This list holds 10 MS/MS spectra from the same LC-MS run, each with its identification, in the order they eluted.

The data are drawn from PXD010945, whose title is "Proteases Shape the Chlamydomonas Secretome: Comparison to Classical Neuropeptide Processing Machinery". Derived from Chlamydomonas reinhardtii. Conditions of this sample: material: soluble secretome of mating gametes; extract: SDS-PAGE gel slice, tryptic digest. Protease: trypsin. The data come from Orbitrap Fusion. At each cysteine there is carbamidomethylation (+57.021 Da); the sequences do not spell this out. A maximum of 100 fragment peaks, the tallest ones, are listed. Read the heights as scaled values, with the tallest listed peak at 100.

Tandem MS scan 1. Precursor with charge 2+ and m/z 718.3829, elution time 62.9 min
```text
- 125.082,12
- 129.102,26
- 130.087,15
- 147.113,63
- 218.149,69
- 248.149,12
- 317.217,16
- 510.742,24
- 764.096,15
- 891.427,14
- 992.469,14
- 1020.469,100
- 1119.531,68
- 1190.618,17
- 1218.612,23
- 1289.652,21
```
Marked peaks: [(129.102, "y1-H2O"), (130.087, "y1-NH3"), (147.113, "y1"), (218.149, "y2"), (317.217, "y3"), (510.742, "b9++"), (891.427, "b8"), (1020.469, "b9"), (1119.531, "b10"), (1190.618, "a11"), (1218.612, "b11"), (1289.652, "b12")]
ID: RSLFGESNEVVAK (highly likely)
Chemical formula: C62H102N18O21; Theoretical neutral mass: 1434.7467 Da; Explained intensity: 90%; Backbone bonds with an ion: 5 of 12; Protein: Chloroplast triosephosphate isomerase (TIM, Q5S7Y5); Order taken from the database: R1-N8

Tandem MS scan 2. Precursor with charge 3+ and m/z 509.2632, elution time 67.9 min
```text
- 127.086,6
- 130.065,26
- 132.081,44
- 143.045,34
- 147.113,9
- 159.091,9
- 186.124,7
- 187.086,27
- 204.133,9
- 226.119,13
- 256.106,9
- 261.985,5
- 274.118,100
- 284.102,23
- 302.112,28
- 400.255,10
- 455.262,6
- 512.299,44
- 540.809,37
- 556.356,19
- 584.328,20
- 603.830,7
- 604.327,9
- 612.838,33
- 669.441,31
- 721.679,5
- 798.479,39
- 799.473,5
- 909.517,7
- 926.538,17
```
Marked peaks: [(147.113, "y1"), (159.091, "imm W"), (186.124, "y2-H2O"), (204.133, "y2"), (226.119, "int. PQ"), (274.118, "a2"), (284.102, "b2-H2O"), (302.112, "b2"), (400.255, "y4"), (455.262, "y8-NH3++"), (512.299, "y9++"), (540.809, "y10++"), (556.356, "y5"), (584.328, "y11++"), (603.830, "y12-H2O++"), (604.327, "y12-NH3++"), (612.838, "y12++"), (669.441, "y6"), (798.479, "y7"), (909.517, "y8-NH3"), (926.538, "y8")]
ID: DWGSGPQELRPVGK (almost certain)
Chemical formula: C67H104N20O21; Theoretical neutral mass: 1524.7685 Da; Explained intensity: 75%; Backbone bonds with an ion: 11 of 13; Protein: Serpin domain-containing protein (CHLRE_16g679550v5, A0A2K3CV60); Order taken from the database: D1-W2, P11-V12

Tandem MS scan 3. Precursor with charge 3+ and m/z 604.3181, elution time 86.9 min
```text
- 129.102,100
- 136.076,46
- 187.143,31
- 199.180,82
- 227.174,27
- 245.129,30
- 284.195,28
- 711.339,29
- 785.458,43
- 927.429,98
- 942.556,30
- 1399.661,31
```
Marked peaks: [(129.102, "y1-H2O"), (136.076, "imm Y"), (199.180, "a2"), (227.174, "b2"), (245.129, "int. PF"), (284.195, "b3"), (785.458, "b7"), (927.429, "y8"), (1399.661, "y12")]
ID: LLGKPFEVGYNAM(+15.99)IDK (highly likely)
Chemical formula: C83H131N19O24S; Theoretical neutral mass: 1809.9335 Da; Explained intensity: 84%; Backbone bonds with an ion: 5 of 15; Order taken from the database: P5-E7, G9-K16

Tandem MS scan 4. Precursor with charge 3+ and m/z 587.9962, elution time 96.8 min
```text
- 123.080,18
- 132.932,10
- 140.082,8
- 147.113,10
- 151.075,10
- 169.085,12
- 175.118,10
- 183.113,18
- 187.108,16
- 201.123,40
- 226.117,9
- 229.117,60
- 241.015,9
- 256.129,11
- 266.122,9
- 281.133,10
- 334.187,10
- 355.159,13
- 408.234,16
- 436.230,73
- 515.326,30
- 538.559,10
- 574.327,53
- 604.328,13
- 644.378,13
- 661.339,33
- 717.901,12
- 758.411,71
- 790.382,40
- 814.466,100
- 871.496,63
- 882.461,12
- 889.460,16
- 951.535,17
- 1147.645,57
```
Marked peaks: [(147.113, "y1"), (201.123, "a2"), (229.117, "b2"), (334.187, "int. PVH"), (574.327, "y10++"), (604.328, "y5"), (717.901, "y13++"), (814.466, "y7"), (1147.645, "y10")]
ID: LDVSSLPVHPLSEQIK (highly likely)
Chemical formula: C79H132N20O25; Theoretical neutral mass: 1760.9672 Da; Explained intensity: 39%; Backbone bonds with an ion: 6 of 15; Protein: Right handed beta helix domain-containing protein (CHLRE_09g401050v5, A0A2K3DCU8); Order taken from the database: L1-D2, S4-L6, P7-H9, P10-L11, S12-I15

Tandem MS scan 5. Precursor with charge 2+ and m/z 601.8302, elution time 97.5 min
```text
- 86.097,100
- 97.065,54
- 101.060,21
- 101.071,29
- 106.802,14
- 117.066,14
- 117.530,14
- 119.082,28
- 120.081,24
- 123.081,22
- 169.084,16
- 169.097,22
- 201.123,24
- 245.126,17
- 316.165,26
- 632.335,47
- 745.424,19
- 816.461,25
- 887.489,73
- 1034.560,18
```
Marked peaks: [(86.097, "imm L/I"), (120.081, "imm F"), (169.097, "b2"), (201.123, "int. LS"), (245.126, "int. PF"), (316.165, "b3"), (632.335, "y6"), (745.424, "y7"), (816.461, "y8"), (887.489, "y9"), (1034.560, "y10")]
ID: APFAALSGALER (highly likely)
Chemical formula: C54H87N15O16; Theoretical neutral mass: 1201.6455 Da; Explained intensity: 65%; Backbone bonds with an ion: 5 of 11; Protein: VHS domain-containing protein (CHLRE_06g302600v5, A0A2K3DR27); Order taken from the database: A1-P2, S7-R12

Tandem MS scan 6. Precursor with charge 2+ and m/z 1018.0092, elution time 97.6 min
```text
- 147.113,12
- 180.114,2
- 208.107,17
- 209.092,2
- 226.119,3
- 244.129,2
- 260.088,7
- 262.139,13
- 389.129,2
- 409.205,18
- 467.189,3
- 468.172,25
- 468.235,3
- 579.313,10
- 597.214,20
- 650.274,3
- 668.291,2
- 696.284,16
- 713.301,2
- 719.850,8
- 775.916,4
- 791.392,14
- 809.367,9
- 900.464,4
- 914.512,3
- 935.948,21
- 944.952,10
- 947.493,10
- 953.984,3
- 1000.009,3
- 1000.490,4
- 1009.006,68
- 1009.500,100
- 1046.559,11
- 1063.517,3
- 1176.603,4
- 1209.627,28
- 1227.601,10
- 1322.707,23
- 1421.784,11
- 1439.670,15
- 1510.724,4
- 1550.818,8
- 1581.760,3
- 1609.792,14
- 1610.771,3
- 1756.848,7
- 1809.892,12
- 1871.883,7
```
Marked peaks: [(147.113, "y1"), (208.107, "b2-H2O"), (209.092, "b2-NH3"), (226.119, "b2"), (244.129, "y2-H2O"), (260.088, "int. SGD"), (262.139, "y2"), (389.129, "int. SGDE"), (409.205, "y3"), (467.189, "b5-H2O"), (468.172, "b5-NH3"), (579.313, "y5"), (597.214, "b6-NH3"), (696.284, "b7-NH3"), (713.301, "b7"), (719.850, "b13-H2O++"), (775.916, "y13++"), (791.392, "y7"), (809.367, "b8-NH3"), (935.948, "b17-H2O++"), (944.952, "b17++"), (947.493, "y8"), (953.984, "y17++"), (1009.006, "precursor-H2O++"), (1009.500, "precursor-NH3++"), (1046.559, "y9"), (1209.627, "y10"), (1227.601, "b11-NH3"), (1322.707, "y11"), (1421.784, "y12"), (1439.670, "b13-NH3"), (1510.724, "b14-NH3"), (1550.818, "y13"), (1609.792, "b15-NH3"), (1756.848, "b16-NH3"), (1809.892, "y16"), (1871.883, "b17-NH3")]
ID: QPSGDEVLYVRPDAVFDK (almost certain)
Chemical formula: C91H139N23O30; Theoretical neutral mass: 2034.0058 Da; Explained intensity: 94%; Backbone bonds with an ion: 13 of 17; Order taken from the database: S3-D5, P12-D13, A14-V15

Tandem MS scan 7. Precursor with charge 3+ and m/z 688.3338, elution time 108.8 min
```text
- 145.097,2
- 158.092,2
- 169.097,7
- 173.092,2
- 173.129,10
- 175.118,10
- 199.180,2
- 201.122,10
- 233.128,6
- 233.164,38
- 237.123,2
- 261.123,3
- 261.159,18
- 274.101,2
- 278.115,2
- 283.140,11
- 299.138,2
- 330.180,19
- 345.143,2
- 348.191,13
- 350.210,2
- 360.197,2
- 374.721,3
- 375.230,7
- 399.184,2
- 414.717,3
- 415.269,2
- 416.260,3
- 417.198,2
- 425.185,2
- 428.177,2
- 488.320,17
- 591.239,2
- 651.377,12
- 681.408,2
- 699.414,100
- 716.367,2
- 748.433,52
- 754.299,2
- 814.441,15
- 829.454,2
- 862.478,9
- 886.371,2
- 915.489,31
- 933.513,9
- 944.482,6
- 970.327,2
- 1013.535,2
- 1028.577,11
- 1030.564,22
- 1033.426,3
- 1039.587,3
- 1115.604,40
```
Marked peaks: [(145.097, "a2"), (158.092, "y1-NH3"), (173.092, "b2"), (175.118, "y1"), (274.101, "int. TGD"), (283.140, "int. PAN"), (345.143, "b4"), (374.721, "y6++"), (375.230, "y3"), (425.185, "int. YNF"), (428.177, "b5-H2O"), (488.320, "y4"), (591.239, "b6-H2O"), (651.377, "y5"), (748.433, "y6"), (754.299, "b7-H2O"), (862.478, "y7"), (886.371, "b8"), (933.513, "y8"), (1013.535, "y9-NH3"), (1030.564, "y9"), (1033.426, "b9")]
ID: ATGDTYYNFPANPYITVR (almost certain)
Chemical formula: C95H135N23O29; Theoretical neutral mass: 2061.9796 Da; Explained intensity: 33%; Backbone bonds with an ion: 11 of 17; Protein: Uncharacterized protein (CHLRE_17g709700v5, A0A2K3CPH0); Order taken from the database: A1-T2, G3-D4, T5-N8, T16-V17

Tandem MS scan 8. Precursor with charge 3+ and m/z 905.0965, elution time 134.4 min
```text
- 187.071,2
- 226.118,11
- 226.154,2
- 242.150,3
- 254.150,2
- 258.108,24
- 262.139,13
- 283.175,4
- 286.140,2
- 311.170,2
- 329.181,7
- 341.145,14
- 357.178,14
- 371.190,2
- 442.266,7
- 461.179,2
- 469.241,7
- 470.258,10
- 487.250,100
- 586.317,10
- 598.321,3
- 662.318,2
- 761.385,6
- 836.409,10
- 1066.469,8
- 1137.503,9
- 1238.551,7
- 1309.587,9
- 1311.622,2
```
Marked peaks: [(187.071, "b2"), (226.118, "int. PQ"), (242.150, "int. LQ"), (254.150, "int. PGV"), (258.108, "b3"), (262.139, "y2"), (286.140, "int. DAV"), (311.170, "int. GPGV"), (329.181, "a4"), (341.145, "int. PQD"), (357.178, "b4"), (442.266, "a5"), (469.241, "y4-H2O"), (470.258, "b5"), (487.250, "y4"), (586.317, "y5"), (598.321, "b6"), (761.385, "b7"), (836.409, "y7"), (1066.469, "y9"), (1137.503, "y10"), (1238.551, "y11"), (1309.587, "y12")]
ID: ADAVLQYWFGPGVATADDSYVPQDK (almost certain)
Chemical formula: C124H177N29O40; Theoretical neutral mass: 2712.2708 Da; Explained intensity: 95%; Backbone bonds with an ion: 14 of 24; Protein: DUF924 domain-containing protein (CHLRE_07g329650v5, A0A2K3DJU8); Order taken from the database: A1-D2, W8-V13, S19-Y20, P22-Q23, D24-K25

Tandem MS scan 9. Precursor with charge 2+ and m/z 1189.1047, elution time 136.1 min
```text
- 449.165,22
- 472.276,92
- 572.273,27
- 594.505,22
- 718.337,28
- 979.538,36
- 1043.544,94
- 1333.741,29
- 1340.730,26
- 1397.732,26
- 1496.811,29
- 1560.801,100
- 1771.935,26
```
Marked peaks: [(449.165, "int. FDAD"), (472.276, "y4"), (572.273, "int. PLM(+15.99)VD"), (718.337, "b7"), (1043.544, "y9"), (1333.741, "y13-CH4SO"), (1340.730, "y12"), (1397.732, "y13"), (1560.801, "y14")]
ID: VGIFDADVYGPSLPLM(+15.99)VDPEVK (highly likely)
Chemical formula: C109H169N23O34S; Theoretical neutral mass: 2376.1923 Da; Explained intensity: 80%; Backbone bonds with an ion: 6 of 21; Protein: MIP18 family-like domain-containing protein (CHLRE_01g045902v5, A0A2K3E7Q4); Order taken from the database: V1-D7, P11-L13, P14-D18, P19-K22

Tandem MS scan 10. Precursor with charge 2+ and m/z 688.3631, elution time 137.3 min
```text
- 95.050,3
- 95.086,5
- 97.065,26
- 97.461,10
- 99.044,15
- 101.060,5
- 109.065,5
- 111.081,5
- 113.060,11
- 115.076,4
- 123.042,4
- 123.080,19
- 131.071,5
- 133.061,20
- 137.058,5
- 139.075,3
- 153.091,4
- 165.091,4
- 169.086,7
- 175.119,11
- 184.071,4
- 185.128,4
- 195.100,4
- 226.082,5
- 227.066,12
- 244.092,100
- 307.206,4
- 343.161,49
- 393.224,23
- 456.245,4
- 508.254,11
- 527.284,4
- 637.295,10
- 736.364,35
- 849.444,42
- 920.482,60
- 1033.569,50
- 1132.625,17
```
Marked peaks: [(175.119, "y1"), (185.128, "int. LA"), (226.082, "b2-H2O"), (227.066, "b2-NH3"), (244.092, "b2"), (343.161, "b3"), (393.224, "y3"), (456.245, "b4"), (508.254, "y4"), (527.284, "b5"), (637.295, "y5"), (736.364, "y6"), (849.444, "y7"), (920.482, "y8"), (1033.569, "y9"), (1132.625, "y10")]
ID: DQVLALVEDFAR (almost certain)
Chemical formula: C61H98N16O20; Theoretical neutral mass: 1374.7143 Da; Explained intensity: 72%; Backbone bonds with an ion: 9 of 11; Protein: VHS domain-containing protein (CHLRE_06g292000v5, A0A2K3DQG7); Order taken from the database: D1-Q2, F10-A11